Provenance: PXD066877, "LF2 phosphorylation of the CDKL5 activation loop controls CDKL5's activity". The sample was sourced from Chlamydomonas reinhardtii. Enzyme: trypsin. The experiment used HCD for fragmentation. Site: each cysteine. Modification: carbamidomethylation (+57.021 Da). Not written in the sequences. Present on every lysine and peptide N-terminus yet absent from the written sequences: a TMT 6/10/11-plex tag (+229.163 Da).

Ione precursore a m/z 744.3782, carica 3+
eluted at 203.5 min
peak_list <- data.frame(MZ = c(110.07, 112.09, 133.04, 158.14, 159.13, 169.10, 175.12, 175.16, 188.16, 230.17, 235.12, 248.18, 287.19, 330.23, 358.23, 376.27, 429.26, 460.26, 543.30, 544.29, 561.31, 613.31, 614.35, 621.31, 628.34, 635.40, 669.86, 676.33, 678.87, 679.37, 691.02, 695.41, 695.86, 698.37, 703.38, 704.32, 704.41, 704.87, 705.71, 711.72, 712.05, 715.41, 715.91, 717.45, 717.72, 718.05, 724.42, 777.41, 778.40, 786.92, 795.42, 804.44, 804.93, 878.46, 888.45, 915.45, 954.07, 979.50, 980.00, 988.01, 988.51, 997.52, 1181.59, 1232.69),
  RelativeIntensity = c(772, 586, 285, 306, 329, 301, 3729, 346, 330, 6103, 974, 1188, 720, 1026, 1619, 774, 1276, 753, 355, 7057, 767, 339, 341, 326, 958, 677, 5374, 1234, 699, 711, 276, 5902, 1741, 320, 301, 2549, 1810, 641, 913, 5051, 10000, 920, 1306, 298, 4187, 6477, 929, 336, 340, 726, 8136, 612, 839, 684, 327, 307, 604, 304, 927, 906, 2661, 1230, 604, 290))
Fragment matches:
mz,ion
110.07,immonium H
112.09,immonium R-NH3
133.04,immonium C(cam)
175.12,y1
230.17,whole tag
235.12,internal-PH
287.19,b1
330.23,a2
358.23,b2
429.26,b3
460.26,y3
543.30,y4-H2O
544.29,b4
561.31,y4
621.31,internal-PHTWV
628.34,b8²⁺
669.86,b9-H3PO4²⁺
676.33,a5
698.37,y5
704.32,b5
711.72,precursor-H3PO4³⁺
712.05,precursor-H3PO4³⁺ iso1
715.41,y10-H3PO4²⁺
715.91,y10-H3PO4²⁺ iso1
777.41,y6-H2O
786.92,b11-H3PO4²⁺
795.42,y6
878.46,y7-H3PO4
Best hit: GAADCPPKT[Phospho]PHTWVR
Certainty: high, 99%
Mods: phosphorylation on T9
Elemental formula: C90[13C]8H154N25[15N]2O28PS
Matched intensity: 62%
Backbone bonds with an ion: 11 of 14
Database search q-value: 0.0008
Protein match: Tektin (CHLREDRAFT_24358, A8J8F6)
Protein's organism: Chlamydomonas reinhardtii
Precursor neutral mass: 2230.113 Da
Residues the ladder does not order: P6-K8, W13-V14